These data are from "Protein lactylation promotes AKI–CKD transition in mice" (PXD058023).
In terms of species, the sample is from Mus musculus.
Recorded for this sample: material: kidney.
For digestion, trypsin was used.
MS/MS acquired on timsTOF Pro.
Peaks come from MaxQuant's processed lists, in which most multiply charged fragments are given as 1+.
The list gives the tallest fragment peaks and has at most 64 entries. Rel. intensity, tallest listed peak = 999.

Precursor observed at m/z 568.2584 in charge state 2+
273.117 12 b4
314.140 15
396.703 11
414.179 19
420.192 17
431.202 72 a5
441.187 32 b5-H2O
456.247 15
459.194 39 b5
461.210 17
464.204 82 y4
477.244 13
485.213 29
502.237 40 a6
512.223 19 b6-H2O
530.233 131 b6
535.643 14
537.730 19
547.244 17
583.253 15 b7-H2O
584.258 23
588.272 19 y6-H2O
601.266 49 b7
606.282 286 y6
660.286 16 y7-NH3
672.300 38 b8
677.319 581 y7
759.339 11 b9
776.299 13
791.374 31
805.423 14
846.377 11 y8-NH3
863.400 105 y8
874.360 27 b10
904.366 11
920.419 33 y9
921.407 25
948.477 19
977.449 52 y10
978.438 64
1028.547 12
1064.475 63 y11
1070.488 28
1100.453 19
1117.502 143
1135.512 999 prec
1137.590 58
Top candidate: ASGGWAAASDSR, 99%
Chemical formula: C46H70N16O18 | Explained intensity: 81% | Protein: Glutathione hydrolase 1 proenzyme (Ggt1, Q60928) | Protein positions: 549-560 | Residues whose order the peaks leave open: S11-R12